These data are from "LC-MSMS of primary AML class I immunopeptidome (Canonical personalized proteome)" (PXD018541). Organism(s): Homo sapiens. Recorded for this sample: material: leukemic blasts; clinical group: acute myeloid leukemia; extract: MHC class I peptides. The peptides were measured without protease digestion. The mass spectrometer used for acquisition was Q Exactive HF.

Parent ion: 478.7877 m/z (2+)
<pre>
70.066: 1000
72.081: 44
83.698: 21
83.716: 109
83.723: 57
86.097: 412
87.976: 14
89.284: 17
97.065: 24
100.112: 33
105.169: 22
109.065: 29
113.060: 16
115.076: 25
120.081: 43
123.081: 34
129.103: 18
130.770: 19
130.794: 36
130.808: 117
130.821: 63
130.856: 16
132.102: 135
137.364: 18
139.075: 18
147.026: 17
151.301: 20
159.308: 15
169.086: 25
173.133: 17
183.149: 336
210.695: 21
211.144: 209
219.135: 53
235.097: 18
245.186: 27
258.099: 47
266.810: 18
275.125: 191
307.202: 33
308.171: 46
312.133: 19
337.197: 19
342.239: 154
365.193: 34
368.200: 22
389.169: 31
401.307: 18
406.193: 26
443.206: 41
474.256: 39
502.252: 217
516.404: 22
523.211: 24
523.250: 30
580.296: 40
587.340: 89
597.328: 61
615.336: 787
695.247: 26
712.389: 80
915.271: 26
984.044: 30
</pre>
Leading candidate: HHGGLLPIL 99%
Mods: none | Elemental formula: C45H73N13O10 | Matched intensity: 73% | Backbone bonds with an ion: 6 of 8 | Organism: Homo sapiens | Precursor neutral mass: 955.561 Da | Order taken from the database: none
Annotated peaks: Imm-P at 70.066, Imm-L/I at 86.097, y1 at 132.102, int. LP-28 at 183.149, int. LP at 211.144, y2 at 245.186, b2 at 275.125, b6^2+ at 308.171, y3 at 342.239, int. HGGL at 365.193, b4 at 389.169, a5 at 474.256, b5 at 502.252, a6 at 587.340, b6-18 at 597.328, b6 at 615.336, b7 at 712.389